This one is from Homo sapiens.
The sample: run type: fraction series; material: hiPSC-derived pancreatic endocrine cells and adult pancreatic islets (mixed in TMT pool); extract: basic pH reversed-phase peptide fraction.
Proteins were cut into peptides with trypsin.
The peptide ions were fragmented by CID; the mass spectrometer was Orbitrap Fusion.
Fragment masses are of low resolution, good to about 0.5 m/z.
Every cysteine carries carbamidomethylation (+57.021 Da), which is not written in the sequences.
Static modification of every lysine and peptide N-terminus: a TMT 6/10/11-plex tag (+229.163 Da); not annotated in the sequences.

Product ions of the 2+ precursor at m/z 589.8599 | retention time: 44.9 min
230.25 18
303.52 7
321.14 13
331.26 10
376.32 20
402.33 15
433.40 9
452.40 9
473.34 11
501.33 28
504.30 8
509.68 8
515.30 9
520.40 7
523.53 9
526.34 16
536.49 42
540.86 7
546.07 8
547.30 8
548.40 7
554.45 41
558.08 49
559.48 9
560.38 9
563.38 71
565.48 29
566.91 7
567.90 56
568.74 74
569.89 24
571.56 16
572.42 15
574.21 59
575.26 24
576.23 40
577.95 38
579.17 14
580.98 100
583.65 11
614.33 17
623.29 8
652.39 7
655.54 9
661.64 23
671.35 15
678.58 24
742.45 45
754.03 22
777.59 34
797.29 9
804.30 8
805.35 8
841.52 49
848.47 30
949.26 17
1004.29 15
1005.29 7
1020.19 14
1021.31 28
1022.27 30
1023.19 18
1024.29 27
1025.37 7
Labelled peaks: y7 at 777.59 | y8 +A at 848.47 | b1 +T at 331.26 | b2 +A at 402.33 | b3 +V at 501.33 | b4 +I at 614.33 | b5 +G at 671.35 | b6 +A at 742.45 | b7 +V at 841.52 | y2-NH3 at 321.14 | y5-H2O at 547.30 | a3 at 473.34 | p-H2O 2+ at 580.98
Match: TAVIGAVYR
Assignment confidence: firm, 99%
Modifications: only the fixed ones; Formula: C51[13C]4H92N13[15N]O14; Monoisotopic mass: 1177.7022 Da; Matched intensity: 26%; Cleavages seen: 7 of 8; Protein: Multidrug resistance-associated protein 1 (ABCC1, P33527); Position in protein: 397-405; Organism: Homo sapiens; Observed mass: 1177.705 Da; Residues whose order the peaks leave open: Y8-R9